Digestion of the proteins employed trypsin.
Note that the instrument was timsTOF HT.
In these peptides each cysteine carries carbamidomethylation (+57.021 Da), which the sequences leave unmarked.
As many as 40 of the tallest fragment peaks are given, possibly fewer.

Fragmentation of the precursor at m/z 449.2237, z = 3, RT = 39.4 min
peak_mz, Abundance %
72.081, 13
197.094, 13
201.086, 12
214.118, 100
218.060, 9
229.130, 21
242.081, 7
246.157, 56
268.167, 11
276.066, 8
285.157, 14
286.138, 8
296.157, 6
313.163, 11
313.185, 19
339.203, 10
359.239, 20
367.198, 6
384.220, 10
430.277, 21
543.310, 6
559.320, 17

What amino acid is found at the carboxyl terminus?
The residue is arginine (R).

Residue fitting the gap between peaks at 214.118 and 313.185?
The observed gap, 99.067, agrees with the residue mass of valine (V), 99.068.

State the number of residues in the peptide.
13 residues.

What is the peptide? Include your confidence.
VNVADCGAEALAR
Probability correct: 99%

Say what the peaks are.
  72.081 imm. V
  197.094 b_2-17
  201.086 internal AE
  214.118 b_2
  218.060 internal CG
  229.130 y_2-17
  246.157 y_2
  276.066 internal DC
  285.157 internal NVA
  286.138 internal VAD
  296.157 b_3-17
  313.185 b_3
  359.239 y_3
  367.198 b_4-17
  384.220 b_4
  430.277 y_4
  559.320 y_5

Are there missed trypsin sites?
The peptide contains none.

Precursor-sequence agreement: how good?
theoretical_mz=449.2225; error=+2.7 ppm.

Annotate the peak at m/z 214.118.
The ion b_2 accounts for m/z 214.118: the first 2 residues (VN), charge 1+.

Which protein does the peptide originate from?
Hemoglobin beta A subunit (HBB, C7EM11, Anser cygnoides), residues 19 to 31; number of other genes with the same peptide: 1.